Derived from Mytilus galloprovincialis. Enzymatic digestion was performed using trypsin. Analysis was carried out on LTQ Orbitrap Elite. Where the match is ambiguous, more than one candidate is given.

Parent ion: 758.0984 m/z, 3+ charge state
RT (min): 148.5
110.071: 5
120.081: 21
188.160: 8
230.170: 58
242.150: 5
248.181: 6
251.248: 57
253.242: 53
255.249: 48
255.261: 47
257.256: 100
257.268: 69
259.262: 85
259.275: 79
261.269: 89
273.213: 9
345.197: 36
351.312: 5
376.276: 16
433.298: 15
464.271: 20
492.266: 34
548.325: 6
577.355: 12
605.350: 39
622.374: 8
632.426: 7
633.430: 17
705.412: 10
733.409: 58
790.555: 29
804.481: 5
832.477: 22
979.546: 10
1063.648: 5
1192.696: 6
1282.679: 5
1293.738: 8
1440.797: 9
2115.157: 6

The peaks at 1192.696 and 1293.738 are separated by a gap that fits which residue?
Difference 101.042, in line with threonine (T) (residue mass 101.048).

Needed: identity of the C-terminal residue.
That is lysine (K).

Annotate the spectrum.
376.276  y1 +K[+229.1629]
790.555  y3 +GK[+229.1629]
1063.648  y6 +SAD
1192.696  y7 +E
1293.738  y8 +T
345.197  b1 +[+229.1629]-D
492.266  b2 +F
605.350  b3 +L
733.409  b4 +Q
832.477  b5 +V
979.546  b6 +F
464.271  a2
577.355  a3
705.412  a4
804.481  a5
120.081  immonium F
230.170  tag ion

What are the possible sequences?
[+229.1629]-DFLQVFTESADGK[+229.1629]K[+229.1629] - 98%

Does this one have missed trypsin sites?
1; cleavage was missed after K13.

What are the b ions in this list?
b1, b2, b3, b4, b5 and b6.